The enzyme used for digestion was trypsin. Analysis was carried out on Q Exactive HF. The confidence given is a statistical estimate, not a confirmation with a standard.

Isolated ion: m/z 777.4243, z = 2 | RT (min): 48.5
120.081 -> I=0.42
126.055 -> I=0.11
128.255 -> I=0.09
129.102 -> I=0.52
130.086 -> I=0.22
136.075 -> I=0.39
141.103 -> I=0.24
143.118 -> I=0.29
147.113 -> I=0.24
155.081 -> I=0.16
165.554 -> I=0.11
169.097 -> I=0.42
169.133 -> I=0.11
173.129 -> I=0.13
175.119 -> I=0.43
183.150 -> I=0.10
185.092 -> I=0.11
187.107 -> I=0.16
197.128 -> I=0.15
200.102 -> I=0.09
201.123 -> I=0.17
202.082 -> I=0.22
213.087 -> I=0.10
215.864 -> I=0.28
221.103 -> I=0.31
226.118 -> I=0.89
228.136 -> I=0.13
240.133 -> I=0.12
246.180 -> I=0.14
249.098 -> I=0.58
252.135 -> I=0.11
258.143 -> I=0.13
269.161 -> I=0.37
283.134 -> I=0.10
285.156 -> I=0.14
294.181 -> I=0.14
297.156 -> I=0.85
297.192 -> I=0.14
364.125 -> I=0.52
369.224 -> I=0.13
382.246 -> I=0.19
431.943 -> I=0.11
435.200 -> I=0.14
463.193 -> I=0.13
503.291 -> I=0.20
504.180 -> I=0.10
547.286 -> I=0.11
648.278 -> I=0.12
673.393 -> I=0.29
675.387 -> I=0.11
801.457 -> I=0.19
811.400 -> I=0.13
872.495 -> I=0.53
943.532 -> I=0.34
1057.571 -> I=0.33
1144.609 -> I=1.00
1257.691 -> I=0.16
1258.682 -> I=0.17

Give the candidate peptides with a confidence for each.
AGPAISNAAQGLGSALR
Match confidence: near certain, 99%

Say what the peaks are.
175.119 is y1; 226.118 is b3; 228.136 is internal GLG; 240.133 is internal LGS-18; 258.143 is internal LGS; 269.161 is a4; 297.156 is b4; 503.291 is y5; 673.393 is y7; 801.457 is y8; 872.495 is y9; 943.532 is y10; 1057.571 is y11; 1144.609 is y12; 1257.691 is y13